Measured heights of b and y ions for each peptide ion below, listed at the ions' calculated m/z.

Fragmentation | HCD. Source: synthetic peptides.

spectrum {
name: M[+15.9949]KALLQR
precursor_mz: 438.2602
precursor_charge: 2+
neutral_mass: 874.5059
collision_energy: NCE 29
m/z,relative abundance,annotation
175.12,10,y1
276.14,12,b2
303.18,8,y2
347.17,10,b3
364.74,7,y6(2+)
416.26,18,y3
460.26,3,b4
529.35,46,y4
573.34,1,b5
600.38,100,y5
728.48,12,y6
}

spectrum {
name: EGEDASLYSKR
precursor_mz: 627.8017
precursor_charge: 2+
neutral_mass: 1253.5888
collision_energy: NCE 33
m/z,relative abundance,annotation
175.12,29,y1
187.07,23,b2
303.21,9,y2
316.11,10,b3
333.70,3,y5(2+)
377.22,10,y6(2+)
390.25,44,y3
412.73,25,y7(2+)
431.14,7,b4
470.25,19,y8(2+)
502.18,4,b5
534.77,12,y9(2+)
553.31,78,y4
563.28,26,y10(2+)
589.21,2,b6
666.39,50,y5
702.29,1,b7
753.43,100,y6
824.46,44,y7
865.36,1,b8
939.49,40,y8
1068.53,7,y9
1080.48,1,b10
1125.55,5,y10
}

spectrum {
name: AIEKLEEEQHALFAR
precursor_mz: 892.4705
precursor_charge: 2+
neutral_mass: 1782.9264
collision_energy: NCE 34
m/z,relative abundance,annotation
175.12,100,y1
185.13,98,b2
246.16,18,y2
314.17,37,b3
393.22,21,y3
506.31,14,y4
555.35,43,b5
577.35,46,y5
714.40,42,y6
842.46,40,y7
971.51,16,y8
1100.55,35,y9
1229.59,65,y10
1342.68,35,y11
}

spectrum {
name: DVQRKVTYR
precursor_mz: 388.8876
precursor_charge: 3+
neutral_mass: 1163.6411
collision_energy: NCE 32
m/z,relative abundance,annotation
175.12,21,y1
215.10,4,b2
220.12,1,y3(2+)
250.13,1,b4(2+)
333.70,1,y5(2+)
338.18,11,y2
343.16,1,b3
363.72,3,b6(2+)
411.75,12,y6(2+)
439.23,47,y3
475.78,100,y7(2+)
499.26,2,b4
525.31,13,y8(2+)
538.30,17,y4
627.36,10,b5
666.39,10,y5
}

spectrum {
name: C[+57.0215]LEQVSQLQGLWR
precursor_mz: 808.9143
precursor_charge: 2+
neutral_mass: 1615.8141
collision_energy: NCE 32
m/z,relative abundance,annotation
175.12,10,y1
274.12,36,b2
361.20,12,y2
403.16,32,b3
474.28,3,y3
531.22,16,b4
531.30,21,y4
630.29,7,b5
659.36,19,y5
717.32,1,b6
772.45,20,y6
845.38,1,b7
900.51,15,y7
958.47,1,b8
987.54,100,y8
1086.61,40,y9
1214.66,28,y10
1343.71,33,y11
1456.79,1,y12
}